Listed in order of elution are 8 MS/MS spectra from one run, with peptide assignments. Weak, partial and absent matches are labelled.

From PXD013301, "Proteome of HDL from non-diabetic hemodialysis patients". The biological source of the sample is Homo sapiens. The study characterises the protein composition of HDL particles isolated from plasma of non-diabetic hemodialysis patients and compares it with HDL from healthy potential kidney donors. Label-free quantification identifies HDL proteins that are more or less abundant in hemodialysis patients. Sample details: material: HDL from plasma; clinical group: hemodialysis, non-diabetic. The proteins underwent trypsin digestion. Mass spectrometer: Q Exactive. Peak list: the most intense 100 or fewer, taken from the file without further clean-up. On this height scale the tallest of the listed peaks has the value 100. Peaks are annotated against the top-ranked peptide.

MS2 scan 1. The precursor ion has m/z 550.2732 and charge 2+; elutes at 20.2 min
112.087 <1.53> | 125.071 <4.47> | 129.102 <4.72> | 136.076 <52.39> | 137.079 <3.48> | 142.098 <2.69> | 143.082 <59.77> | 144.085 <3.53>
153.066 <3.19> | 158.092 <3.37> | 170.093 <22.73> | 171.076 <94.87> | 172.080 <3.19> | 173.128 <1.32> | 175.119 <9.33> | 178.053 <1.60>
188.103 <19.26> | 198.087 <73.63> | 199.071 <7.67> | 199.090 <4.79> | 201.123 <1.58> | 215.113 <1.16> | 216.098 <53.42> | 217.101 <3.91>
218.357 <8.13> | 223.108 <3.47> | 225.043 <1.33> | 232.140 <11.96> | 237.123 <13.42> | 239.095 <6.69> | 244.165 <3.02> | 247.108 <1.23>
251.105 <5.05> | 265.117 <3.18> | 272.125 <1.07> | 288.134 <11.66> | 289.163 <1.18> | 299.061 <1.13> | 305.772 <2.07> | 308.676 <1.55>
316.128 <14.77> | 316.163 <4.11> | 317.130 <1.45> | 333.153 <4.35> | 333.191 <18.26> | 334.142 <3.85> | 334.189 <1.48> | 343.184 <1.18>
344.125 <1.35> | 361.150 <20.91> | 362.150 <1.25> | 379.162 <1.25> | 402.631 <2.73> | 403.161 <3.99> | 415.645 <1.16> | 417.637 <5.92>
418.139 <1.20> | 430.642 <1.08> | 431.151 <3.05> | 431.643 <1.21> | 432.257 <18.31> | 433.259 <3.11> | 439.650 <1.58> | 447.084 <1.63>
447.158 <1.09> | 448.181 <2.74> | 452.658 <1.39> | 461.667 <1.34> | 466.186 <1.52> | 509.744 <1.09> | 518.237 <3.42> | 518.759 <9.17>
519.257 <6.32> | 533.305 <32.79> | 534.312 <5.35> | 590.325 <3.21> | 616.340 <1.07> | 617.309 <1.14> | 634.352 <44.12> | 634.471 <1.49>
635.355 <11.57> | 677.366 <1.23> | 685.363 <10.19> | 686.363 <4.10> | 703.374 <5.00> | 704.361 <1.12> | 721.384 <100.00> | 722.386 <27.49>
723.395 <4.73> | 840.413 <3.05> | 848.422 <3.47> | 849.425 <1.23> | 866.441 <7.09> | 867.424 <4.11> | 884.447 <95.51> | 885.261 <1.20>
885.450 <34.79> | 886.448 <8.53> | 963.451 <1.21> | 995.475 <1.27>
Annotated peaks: 175.119 [y(1) +R], 232.140 [y(2) +G], 333.191 [y(3) +T], 432.257 [y(4) +V], 533.305 [y(5) +T], 634.352 [y(6) +T], 721.384 [y(7) +S], 884.447 [y(8) +Y], 216.098 [b(2) +(cam)-GT], 379.162 [b(3) +Y], 158.092 [y(1)-NH3], 215.113 [y(2)-NH3], 316.163 [y(3)-NH3], 616.340 [y(6)-H2O], 308.676 [y(6)-H2O(2+)], 703.374 [y(7)-H2O], 704.361 [y(7)-NH3], 866.441 [y(8)-H2O], 867.424 [y(8)-NH3], 198.087 [b(2)-H2O], 361.150 [b(3)-H2O], 448.181 [b(4)-H2O], 188.103 [a(2)], 173.128 [int TV-CO], 201.123 [int TV], 223.108 [int YS-CO], 237.123 [int TY-CO], 247.108 [int TY-H2O], 251.105 [int YS], 265.117 [int TY], 112.087 [imm. R-NH3], 136.076 [imm. Y], 137.079 [imm. Y+i], 199.090 [b(2)-H2O+i], 217.101 [b(2)+i], 362.150 [b(3)-H2O+i], 433.259 [y(4)+i], 534.312 [y(5)+i], 635.355 [y(6)+i], 722.386 [y(7)+i], 723.395 [y(7)+2i], 885.450 [y(8)+i], 886.448 [y(8)+2i]
Call: (cam)-GTYSTTVTGR
Estimated confidence: 70%

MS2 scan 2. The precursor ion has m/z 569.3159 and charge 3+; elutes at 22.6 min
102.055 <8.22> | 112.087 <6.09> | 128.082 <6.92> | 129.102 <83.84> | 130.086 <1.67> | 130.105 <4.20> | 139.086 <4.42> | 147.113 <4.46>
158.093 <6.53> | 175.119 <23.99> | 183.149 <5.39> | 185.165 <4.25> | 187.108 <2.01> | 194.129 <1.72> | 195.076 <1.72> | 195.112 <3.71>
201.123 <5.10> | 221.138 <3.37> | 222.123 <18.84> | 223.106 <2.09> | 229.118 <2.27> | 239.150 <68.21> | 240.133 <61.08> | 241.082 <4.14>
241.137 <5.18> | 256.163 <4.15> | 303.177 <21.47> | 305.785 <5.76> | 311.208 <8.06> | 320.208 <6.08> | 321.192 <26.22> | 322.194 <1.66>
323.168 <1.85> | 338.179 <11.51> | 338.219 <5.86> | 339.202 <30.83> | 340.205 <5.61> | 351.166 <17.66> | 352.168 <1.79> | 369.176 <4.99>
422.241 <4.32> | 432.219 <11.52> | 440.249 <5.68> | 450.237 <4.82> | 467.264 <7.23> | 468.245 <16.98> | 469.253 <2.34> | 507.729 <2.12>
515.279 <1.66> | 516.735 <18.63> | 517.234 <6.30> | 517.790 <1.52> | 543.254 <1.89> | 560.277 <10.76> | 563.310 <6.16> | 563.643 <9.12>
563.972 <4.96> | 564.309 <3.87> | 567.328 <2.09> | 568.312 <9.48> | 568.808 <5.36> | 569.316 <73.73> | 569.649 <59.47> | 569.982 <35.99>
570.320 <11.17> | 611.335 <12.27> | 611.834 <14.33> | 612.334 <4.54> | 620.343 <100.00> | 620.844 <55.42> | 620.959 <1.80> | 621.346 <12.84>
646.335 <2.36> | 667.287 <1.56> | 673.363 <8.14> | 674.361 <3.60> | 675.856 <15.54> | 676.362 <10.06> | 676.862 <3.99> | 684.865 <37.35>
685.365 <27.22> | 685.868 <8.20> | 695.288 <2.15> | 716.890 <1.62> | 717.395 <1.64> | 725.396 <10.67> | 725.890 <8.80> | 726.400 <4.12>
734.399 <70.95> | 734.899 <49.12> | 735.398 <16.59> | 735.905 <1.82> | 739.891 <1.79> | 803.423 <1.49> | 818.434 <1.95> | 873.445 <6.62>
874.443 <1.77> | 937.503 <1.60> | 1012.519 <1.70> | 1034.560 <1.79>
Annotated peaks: no ion series assigned
Call: no confident match

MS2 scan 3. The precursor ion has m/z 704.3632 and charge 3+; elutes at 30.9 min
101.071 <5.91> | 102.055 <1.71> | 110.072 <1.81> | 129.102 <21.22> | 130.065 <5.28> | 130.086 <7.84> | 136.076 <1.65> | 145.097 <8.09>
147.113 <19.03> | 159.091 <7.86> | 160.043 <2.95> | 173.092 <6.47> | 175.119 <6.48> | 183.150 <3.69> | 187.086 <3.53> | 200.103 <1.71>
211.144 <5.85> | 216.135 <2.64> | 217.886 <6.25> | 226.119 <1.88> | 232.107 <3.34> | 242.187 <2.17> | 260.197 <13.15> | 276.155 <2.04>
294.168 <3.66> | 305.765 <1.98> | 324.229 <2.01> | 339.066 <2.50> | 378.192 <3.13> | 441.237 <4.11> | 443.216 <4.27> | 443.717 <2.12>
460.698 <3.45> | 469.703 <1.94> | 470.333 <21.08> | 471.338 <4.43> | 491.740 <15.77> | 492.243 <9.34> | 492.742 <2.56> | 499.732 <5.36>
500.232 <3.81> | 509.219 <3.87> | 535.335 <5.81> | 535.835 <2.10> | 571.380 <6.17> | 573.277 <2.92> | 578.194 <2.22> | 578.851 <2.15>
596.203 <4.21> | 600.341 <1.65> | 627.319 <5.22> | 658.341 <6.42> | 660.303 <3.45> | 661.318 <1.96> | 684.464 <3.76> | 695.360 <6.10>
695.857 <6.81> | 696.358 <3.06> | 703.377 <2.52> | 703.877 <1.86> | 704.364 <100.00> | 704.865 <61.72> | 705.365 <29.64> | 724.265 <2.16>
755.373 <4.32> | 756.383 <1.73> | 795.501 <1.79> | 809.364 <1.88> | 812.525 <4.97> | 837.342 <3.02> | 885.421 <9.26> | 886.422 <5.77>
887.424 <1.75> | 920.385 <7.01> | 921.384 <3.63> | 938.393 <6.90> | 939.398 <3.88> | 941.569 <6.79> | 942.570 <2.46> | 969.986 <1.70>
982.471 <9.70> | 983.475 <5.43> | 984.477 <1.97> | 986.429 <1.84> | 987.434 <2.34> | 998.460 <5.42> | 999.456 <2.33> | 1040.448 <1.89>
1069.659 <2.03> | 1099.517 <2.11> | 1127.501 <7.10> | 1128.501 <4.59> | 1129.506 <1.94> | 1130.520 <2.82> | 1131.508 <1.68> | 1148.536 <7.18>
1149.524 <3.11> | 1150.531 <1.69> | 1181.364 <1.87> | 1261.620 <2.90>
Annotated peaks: 147.113 [y(1) +K], 276.155 [y(2) +E], 658.341 [y(6)], 969.986 [y(16)(2+)], 173.092 [b(2) +TA], 129.102 [y(1)-H2O], 130.086 [y(1)-NH3], 130.065 [y(2)-NH3(2+)], 187.086 [y(3)-H2O(2+)], 226.119 [b(3)-H2O], 145.097 [a(2)], 216.135 [a(3)], 101.071 [imm. Q], 102.055 [imm. E], 136.076 [imm. Y]
Call: TAAQNLYEK(cam)TYLPAVDEK
Estimated confidence: 25%
Alternatives: TAAQNLYE(cam)KTYLPAVDEK (confidence 15%)
The fragments leave the site open.

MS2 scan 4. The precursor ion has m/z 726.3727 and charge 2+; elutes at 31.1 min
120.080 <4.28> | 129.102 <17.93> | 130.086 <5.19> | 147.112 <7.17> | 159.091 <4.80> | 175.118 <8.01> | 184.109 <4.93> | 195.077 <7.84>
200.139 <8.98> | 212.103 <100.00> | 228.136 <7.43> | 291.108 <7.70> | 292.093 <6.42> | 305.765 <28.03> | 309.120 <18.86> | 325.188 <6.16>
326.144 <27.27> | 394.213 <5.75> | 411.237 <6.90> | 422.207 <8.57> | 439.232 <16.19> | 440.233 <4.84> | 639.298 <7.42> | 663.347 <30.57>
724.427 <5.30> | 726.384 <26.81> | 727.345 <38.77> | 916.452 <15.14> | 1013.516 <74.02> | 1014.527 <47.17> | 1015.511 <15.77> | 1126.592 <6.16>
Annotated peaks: 147.112 [y(1) +K], 916.452 [y(8)], 1013.516 [y(9) +P], 1126.592 [y(10) +L], 212.103 [b(2) +NP], 326.144 [b(3) +N], 439.232 [b(4) +L], 129.102 [y(1)-H2O], 130.086 [y(1)-NH3], 195.077 [b(2)-NH3], 309.120 [b(3)-NH3], 422.207 [b(4)-NH3], 184.109 [a(2)], 200.139 [int NL-CO], 228.136 [int NL], 325.188 [int PNL], 639.298 [int PPETVD], 440.233 [b(4)+i], 1014.527 [y(9)+i]
Call: NPNLPPETVDS(fo)LK
Estimated confidence: 20%
Alternatives: NPNLPPET(fo)VDSLK (confidence 15%)
The fragments leave the site open.

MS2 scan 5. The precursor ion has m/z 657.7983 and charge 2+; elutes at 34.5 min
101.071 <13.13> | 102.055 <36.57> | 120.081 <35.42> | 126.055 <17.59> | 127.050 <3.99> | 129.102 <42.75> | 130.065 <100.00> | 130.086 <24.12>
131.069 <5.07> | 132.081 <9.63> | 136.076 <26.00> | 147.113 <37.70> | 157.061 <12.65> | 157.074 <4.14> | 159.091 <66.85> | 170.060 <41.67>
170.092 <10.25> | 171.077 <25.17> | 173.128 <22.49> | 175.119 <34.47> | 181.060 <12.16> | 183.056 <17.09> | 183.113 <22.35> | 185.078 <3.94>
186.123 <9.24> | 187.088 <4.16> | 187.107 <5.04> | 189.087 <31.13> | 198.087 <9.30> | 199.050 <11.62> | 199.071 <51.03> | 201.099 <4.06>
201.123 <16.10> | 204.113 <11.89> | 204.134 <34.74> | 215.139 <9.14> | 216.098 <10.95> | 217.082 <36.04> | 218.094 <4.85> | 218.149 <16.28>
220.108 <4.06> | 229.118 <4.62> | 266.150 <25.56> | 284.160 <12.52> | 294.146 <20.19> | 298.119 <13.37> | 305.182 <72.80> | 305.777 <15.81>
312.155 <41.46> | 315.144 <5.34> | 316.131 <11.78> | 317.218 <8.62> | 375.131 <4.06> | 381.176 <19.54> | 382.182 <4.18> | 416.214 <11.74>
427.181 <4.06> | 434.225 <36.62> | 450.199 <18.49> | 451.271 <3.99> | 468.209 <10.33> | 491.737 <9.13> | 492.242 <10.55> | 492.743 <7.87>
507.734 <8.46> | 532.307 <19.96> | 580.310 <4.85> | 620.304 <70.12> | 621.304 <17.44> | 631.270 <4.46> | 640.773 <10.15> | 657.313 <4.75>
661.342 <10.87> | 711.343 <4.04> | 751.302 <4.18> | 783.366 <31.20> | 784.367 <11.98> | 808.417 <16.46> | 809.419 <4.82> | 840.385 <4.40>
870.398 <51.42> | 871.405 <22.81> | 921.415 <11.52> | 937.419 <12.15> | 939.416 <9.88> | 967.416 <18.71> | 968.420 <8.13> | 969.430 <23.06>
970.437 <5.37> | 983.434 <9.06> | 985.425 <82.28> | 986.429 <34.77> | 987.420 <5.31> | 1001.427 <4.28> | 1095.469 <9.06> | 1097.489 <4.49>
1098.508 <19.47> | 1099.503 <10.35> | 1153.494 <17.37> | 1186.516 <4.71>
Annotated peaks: 147.113 [y(1) +K], 218.149 [y(2) +A], 305.182 [y(3) +S], 434.225 [y(4) +E], 620.304 [y(5) +W], 783.366 [y(6) +Y], 870.398 [y(7) +S], 985.425 [y(8) +S(fo)], 1098.508 [y(9) +L], 217.082 [b(2) +ES], 129.102 [y(1)-H2O], 130.086 [y(1)-NH3], 201.123 [y(2)-NH3], 416.214 [y(4)-H2O], 967.416 [y(8)-H2O], 199.071 [b(2)-H2O], 312.155 [b(3)-H2O], 427.181 [b(4)-H2O], 102.055 [a(1)], 189.087 [a(2)], 229.118 [int LS(fo)], 298.119 [int WE-H2O], 316.131 [int WE], 136.076 [imm. Y], 159.091 [imm. W], 621.304 [y(5)+i], 784.367 [y(6)+i], 871.405 [y(7)+i], 968.420 [y(8)-H2O+i], 986.429 [y(8)+i], 1099.503 [y(9)+i]
Call: ESLS(fo)SYWESAK
Estimated confidence: 90%
Bonds covered: 9 of 10
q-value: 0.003
Order not fixed by the main ion series: E1-S2

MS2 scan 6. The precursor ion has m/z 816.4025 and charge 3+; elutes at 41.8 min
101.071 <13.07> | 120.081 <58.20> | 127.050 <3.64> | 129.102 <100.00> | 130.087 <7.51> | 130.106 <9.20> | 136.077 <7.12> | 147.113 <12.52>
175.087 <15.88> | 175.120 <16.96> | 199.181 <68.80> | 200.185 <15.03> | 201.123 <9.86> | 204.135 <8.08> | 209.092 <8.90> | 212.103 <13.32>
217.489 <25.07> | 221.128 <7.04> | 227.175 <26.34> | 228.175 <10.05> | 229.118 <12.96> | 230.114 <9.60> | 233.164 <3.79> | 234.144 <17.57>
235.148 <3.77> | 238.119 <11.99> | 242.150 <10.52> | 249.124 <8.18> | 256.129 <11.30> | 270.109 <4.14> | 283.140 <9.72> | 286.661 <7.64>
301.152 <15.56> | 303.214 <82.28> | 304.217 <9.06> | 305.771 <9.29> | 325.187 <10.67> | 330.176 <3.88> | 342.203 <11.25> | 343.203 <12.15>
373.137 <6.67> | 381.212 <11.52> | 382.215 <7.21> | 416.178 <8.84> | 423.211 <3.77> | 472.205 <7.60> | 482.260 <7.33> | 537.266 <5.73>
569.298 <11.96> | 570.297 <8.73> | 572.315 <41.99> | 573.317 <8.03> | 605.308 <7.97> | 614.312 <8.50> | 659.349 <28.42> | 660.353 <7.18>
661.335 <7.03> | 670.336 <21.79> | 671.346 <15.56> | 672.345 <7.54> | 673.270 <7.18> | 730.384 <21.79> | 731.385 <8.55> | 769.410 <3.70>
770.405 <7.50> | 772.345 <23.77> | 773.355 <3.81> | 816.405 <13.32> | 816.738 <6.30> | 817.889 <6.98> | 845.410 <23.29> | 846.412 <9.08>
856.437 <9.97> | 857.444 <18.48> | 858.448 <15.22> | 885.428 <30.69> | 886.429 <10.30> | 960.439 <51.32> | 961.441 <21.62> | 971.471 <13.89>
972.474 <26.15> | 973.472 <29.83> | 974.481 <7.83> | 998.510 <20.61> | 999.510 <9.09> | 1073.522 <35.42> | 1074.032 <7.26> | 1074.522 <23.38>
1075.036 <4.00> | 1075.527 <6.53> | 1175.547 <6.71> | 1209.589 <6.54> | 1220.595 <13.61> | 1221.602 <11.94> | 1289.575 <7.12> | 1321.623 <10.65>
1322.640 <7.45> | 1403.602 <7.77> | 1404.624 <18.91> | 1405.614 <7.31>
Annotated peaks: 175.120 [y(1) +R], 303.214 [y(2) +K], 572.315 [y(5) +PGD], 286.661 [y(5)(2+)], 659.349 [y(6) +S], 330.176 [y(6)(2+)], 730.384 [y(7) +A], 845.410 [y(8) +D], 423.211 [y(8)(2+)], 960.439 [y(9) +D], 1073.522 [y(10) +L], 537.266 [y(10)(2+)], 1220.595 [y(11) +F], 1321.623 [y(12) +T], 661.335 [y(12)(2+)], 301.152 [b(2) +DK(cam)], 416.178 [b(3) +D], 673.270 [b(5) +QE], 772.345 [b(6) +V], 885.428 [b(7) +L], 998.510 [b(8) +L], 614.312 [b(10)(2+) +QT], 472.205 [y(9)-NH3(2+)], 283.140 [b(2)-H2O], 1209.589 [b(10)-H2O], 605.308 [b(10)-H2O(2+)], 816.405 [precursor(3+)], 199.181 [int LL-CO], 201.123 [int EV-CO], 212.103 [int QT-H2O], 221.128 [int TF-CO], 227.175 [int LL], 229.118 [int EV], 230.114 [int QT], 238.119 [int ASP-H2O], 242.150 [int LQ], 249.124 [int TF], 256.129 [int ASP], 270.109 [int PGD], 342.203 [int EVL], 373.137 [int DQE], 101.071 [imm. Q], 120.081 [imm. F], 200.185 [int LL-CO+i], 304.217 [y(2)+i], 573.317 [y(5)+i], 660.353 [y(6)+i], 731.385 [y(7)+i], 773.355 [b(6)+i], 816.738 [precursor(3+)+i], 846.412 [y(8)+i], 886.429 [b(7)+i], 961.441 [y(9)+i], 999.510 [b(8)+i], 1074.522 [y(10)+i], 1075.527 [y(10)+2i], 1221.602 [y(11)+i]
Call: DK(cam)DQEVLLQTFLDDASPGDKR
Estimated confidence: 20%
Alternatives: (cam)-DKDQEVLLQTFLDDASPGDKR (confidence 15%); D(cam)KDQEVLLQTFLDDASPGDKR (confidence 10%)
The fragments leave the site open.

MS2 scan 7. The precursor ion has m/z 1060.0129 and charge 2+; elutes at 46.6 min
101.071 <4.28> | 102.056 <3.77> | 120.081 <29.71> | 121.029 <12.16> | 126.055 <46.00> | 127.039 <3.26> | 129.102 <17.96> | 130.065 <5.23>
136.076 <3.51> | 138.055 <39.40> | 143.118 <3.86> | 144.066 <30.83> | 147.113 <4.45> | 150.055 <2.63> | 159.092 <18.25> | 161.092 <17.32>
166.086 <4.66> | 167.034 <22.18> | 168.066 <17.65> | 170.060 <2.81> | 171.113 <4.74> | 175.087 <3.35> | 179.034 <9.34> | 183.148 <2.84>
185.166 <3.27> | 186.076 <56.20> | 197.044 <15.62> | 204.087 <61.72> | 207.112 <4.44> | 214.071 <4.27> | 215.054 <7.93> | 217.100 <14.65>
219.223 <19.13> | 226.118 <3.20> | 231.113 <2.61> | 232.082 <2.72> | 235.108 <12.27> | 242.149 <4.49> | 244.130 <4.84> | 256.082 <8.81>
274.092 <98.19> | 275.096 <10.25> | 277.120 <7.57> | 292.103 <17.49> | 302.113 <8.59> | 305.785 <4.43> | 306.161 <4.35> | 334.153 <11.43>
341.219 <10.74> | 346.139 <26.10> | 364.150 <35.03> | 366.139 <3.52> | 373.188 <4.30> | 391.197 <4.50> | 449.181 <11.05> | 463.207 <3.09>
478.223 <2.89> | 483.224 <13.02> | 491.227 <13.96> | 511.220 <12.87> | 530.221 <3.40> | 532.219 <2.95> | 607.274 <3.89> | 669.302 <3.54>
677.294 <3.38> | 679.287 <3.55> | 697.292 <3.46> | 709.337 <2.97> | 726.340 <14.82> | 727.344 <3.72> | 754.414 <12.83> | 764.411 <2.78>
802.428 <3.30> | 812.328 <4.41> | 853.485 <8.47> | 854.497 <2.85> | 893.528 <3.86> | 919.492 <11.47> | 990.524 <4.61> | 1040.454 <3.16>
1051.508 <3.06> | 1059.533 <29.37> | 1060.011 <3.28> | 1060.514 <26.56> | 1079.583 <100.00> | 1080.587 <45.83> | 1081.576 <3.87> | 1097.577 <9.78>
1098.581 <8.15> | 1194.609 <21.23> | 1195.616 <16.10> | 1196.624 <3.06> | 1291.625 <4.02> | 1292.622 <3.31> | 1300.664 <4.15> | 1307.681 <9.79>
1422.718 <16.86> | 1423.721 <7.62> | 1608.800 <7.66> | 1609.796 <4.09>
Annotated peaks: 161.092 [y(2) +AA], 754.414 [y(8)], 853.485 [y(9) +V], 1079.583 [y(11) +PE], 1194.609 [y(12) +D], 1307.681 [y(13) +L], 1422.718 [y(14) +D], 1608.800 [y(15) +W], 235.108 [b(2) +FS], 364.150 [b(3) +E], 511.220 [b(4) +F], 697.292 [b(5) +W], 812.328 [b(6) +D], 1040.454 [b(8) +LD], 242.149 [y(3)-H2O], 217.100 [b(2)-H2O], 346.139 [b(3)-H2O], 679.287 [b(5)-H2O], 207.112 [a(2)], 483.224 [a(4)], 669.302 [a(5)], 1051.508 [precursor-NH3(2+)], 1060.011 [precursor(2+)], 449.181 [int FWD], 530.221 [int WDLD], 102.056 [imm. E], 120.081 [imm. F], 159.092 [imm. W], 1080.587 [y(11)+i], 1195.616 [y(12)+i], 1196.624 [y(12)+2i], 1423.721 [y(14)+i], 1609.796 [y(15)+i]
Call: FSEFWDLDPEVRPT(-h2o)SAVAA
Estimated confidence: 55%
Alternatives: FSEFWDLDPEVRPTS(-h2o)AVAA (confidence 25%)
The fragments leave the site open.

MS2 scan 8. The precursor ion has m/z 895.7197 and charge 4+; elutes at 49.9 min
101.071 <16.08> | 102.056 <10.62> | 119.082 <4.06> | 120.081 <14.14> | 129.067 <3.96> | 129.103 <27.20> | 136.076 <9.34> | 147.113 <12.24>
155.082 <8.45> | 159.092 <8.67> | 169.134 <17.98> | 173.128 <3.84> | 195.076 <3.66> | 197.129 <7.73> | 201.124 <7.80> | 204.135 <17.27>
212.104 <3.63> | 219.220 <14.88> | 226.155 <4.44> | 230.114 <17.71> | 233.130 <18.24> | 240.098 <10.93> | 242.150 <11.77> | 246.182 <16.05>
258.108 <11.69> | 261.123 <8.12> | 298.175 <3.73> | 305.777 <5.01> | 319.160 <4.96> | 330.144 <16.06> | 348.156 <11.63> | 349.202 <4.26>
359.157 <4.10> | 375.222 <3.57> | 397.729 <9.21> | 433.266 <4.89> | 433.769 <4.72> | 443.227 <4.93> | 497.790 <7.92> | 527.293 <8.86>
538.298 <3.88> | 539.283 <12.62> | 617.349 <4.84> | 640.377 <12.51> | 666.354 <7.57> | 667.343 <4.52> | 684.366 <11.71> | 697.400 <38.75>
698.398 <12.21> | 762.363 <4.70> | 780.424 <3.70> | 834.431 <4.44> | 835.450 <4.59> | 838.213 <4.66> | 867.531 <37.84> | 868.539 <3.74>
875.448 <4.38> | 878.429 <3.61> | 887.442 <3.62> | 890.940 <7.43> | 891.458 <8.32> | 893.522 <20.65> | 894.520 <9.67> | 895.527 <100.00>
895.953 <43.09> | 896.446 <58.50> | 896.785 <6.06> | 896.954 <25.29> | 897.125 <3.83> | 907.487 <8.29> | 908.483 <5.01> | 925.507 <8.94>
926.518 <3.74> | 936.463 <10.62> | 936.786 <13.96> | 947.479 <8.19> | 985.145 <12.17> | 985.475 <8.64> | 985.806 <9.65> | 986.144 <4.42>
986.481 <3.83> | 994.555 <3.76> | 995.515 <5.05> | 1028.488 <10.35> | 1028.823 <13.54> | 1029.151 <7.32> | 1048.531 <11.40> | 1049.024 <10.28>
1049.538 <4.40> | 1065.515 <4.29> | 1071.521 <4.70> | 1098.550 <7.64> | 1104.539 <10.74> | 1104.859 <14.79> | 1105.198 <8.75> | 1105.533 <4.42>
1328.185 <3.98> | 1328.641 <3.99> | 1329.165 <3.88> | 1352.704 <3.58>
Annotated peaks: 147.113 [y(1) +K], 204.135 [y(2) +G], 319.160 [y(3) +N(deam)], 762.363 [y(7)], 875.448 [y(8) +L], 890.940 [y(16)(2+)], 947.479 [y(17)(2+) +L], 1048.531 [y(19)(2+) +TT], 1328.185 [y(24)(2+)], 230.114 [b(2) +QT], 443.227 [b(4) +VN], 684.366 [b(6) +LQ], 925.507 [b(8) +LQ], 129.103 [y(1)-H2O], 212.104 [b(2)-H2O], 538.298 [b(5)-H2O], 539.283 [b(5)-NH3], 666.354 [b(6)-H2O], 667.343 [b(6)-NH3], 780.424 [b(7)-NH3], 907.487 [b(8)-H2O], 101.071 [a(1)], 891.458 [precursor-NH3(4+)], 330.144 [int PYS-H2O], 348.156 [int PYS], 136.076 [imm. Y], 908.483 [b(8)-H2O+i], 926.518 [b(8)+i], 1049.024 [y(19)(2+)+i]
Call: QTVNLQLQPYSLVTTLNSDLKYNALDLTNN(deam)GK
Estimated confidence: 98%
Bonds covered: 12 of 31
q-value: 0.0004
Order not fixed by the main ion series: Q1-T2, V3-N4, L5-Q6, L7-Q8, P9-V13, N17-A24, D26-N29